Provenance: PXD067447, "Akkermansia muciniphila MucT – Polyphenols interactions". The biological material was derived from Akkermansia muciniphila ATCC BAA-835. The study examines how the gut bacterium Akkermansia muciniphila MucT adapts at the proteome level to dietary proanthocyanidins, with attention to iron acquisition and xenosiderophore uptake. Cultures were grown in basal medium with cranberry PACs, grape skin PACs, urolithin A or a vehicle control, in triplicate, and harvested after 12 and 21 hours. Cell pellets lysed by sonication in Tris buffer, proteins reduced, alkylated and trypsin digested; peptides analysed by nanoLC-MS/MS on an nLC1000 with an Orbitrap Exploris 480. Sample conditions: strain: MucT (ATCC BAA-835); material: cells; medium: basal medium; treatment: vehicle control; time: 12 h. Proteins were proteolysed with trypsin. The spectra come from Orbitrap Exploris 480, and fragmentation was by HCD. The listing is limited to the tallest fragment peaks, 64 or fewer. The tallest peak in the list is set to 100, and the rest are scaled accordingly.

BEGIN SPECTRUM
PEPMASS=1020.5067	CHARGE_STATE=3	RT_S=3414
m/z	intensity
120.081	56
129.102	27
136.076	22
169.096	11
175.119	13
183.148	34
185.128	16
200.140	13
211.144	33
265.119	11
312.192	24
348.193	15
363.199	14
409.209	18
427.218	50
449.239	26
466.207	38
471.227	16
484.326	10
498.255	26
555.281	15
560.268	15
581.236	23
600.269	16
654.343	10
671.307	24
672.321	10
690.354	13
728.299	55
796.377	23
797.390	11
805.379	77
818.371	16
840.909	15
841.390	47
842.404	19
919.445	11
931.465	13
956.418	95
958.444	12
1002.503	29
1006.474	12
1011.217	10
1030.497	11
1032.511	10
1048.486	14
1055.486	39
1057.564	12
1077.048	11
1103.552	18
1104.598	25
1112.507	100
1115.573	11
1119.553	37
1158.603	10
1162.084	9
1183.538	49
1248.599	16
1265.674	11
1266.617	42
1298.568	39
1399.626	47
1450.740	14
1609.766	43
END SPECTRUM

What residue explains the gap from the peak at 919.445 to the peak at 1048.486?
The match is glutamate (E): gap 129.041, residue mass 129.043.

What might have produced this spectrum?
LAYTPMELEAFLAPLTDAGVDIFDCSTR
How sure: highly likely
Other candidates: nothing close

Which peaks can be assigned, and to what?
y10 1112.507 | y8 956.418 | y15++ 805.379 | imm F 120.081 | y6 728.299 | internal PLTD 427.218 | y11 1183.538 | y13 1399.626 | y7 841.390 | y15 1609.766 | b11 1266.617 | y12 1298.568 | y9 1055.486 | y4 466.207 | b10 1119.553 | internal PL-CO 183.148 | internal PL 211.144 | internal PLTDA 498.255 | b4 449.239 | internal PMELEA 671.307 | internal PLT 312.192 | y15-H2O++ 796.377 | y5 581.236 | imm Y 136.076 | internal PMELE 600.269 | b2 185.128 | internal PMEL 471.227 | b11-H2O 1248.599 | b3 348.193 | internal PLTDAG 555.281 | y16++ 840.909 | b13 1450.740 | y3 363.199 | b9 1048.486 | y1 175.119 | y19++ 1006.474 | internal YT 265.119 | internal AP 169.096 | b9-H2O 1030.497 | b8 919.445

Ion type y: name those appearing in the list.
y1, y3, y4, y5, y6, y7, y8, y9, y10, y11, y12, y13, y15, y16 and y19.

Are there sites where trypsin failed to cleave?
Count: 0.

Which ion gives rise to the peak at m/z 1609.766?
Assignment for m/z 1609.766: y15, i.e. the last 15 residues (PLTDAGVDIFDCSTR), charge 1+.